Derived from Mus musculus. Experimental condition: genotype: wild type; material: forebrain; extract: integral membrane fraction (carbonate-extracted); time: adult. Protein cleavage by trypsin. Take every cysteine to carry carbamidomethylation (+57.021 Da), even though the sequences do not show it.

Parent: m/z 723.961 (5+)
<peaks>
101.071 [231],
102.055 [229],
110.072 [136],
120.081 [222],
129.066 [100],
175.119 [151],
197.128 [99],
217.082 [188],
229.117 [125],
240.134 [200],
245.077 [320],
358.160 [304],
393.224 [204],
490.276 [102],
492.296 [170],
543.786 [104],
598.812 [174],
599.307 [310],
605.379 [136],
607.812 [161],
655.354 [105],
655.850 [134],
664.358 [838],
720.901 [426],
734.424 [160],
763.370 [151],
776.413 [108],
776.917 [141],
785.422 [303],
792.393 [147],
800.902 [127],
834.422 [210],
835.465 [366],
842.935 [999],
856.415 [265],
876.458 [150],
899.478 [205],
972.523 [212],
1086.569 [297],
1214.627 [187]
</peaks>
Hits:
#1 ACVIH(ox)GTDLKDFTSEQIDEILQNHTEIVFAR 0.30
Precursor neutral mass: 3614.769 Da
Matched peaks:
101.07 → imm. Q
102.06 → imm. E
110.07 → imm. H
120.08 → imm. F
175.12 → y1
217.08 → int. TD
229.12 → int. DL
245.08 → int. DE
358.16 → int. IDE
393.22 → y3
492.30 → y4
543.79 → y9^2+
598.81 → y10-H2O^2+
599.31 → y10-NH3^2+
605.38 → y5
607.81 → y10^2+
655.35 → y11-H2O^2+
655.85 → y11-NH3^2+
664.36 → y11^2+
720.90 → y12^2+
734.42 → y6
776.41 → y13-H2O^2+
776.92 → y13-H2O^2+ M+1
785.42 → y13^2+
834.42 → y14-NH3^2+
835.47 → y7
842.94 → y14^2+
899.48 → y15^2+
972.52 → y8
1086.57 → y9
1214.63 → y10